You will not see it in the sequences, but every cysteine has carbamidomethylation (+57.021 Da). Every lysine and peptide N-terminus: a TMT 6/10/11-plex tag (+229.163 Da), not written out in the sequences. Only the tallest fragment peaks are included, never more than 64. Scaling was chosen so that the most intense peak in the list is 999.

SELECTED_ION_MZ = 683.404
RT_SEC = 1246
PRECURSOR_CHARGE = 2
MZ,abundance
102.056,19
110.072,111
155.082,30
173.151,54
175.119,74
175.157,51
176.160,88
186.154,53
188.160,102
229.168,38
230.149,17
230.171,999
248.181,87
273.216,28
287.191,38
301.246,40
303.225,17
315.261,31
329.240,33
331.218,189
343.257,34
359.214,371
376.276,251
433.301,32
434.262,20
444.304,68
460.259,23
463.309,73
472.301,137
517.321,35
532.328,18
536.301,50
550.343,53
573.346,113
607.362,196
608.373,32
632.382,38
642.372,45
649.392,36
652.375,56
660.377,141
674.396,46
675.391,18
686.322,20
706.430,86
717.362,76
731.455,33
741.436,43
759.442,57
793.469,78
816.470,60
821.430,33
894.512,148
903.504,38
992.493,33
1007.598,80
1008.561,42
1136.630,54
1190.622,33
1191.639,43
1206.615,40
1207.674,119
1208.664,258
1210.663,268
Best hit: EITSVGSSK
How sure: secure, 99%
Next best: -
Modifications: only the fixed ones; Elemental formula: C53[13C]8H106N12[15N]2O20; Cleavages seen: 8 of 8; Protein: Translation initiation factor eIF2B subunit delta (EIF2B4, Q9UI10); Protein positions: 283-291; Species: Homo sapiens; Order not fixed by the main ion series: none
Peak identities: [(230.171, "cleaved tag"), (359.214, "b1"), (376.276, "y1"), (607.362, "y4"), (331.218, "a1"), (894.512, "y7"), (660.377, "b4"), (472.301, "b2"), (573.346, "b3"), (706.430, "y5"), (1007.598, "y8"), (793.469, "y6"), (463.309, "y2"), (444.304, "a2"), (816.470, "b6"), (759.442, "b5"), (550.343, "y3"), (674.396, "precursor-H2O++"), (642.372, "b4-H2O"), (741.436, "b5-H2O"), (632.382, "a4"), (903.504, "b7"), (731.455, "a5"), (102.056, "immonium E"), (532.328, "y3-H2O")]

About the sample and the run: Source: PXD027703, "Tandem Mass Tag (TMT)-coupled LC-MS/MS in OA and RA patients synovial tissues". The sample was prepared from Homo sapiens. The sample: run type: fraction series; material: synovial tissue; mixed groups: rheumatoid arthritis pools and osteoarthritis pools; extract: high pH reversed-phase peptide fraction. enzyme=trypsin. MS/MS on Q Exactive, fragmentation by HCD.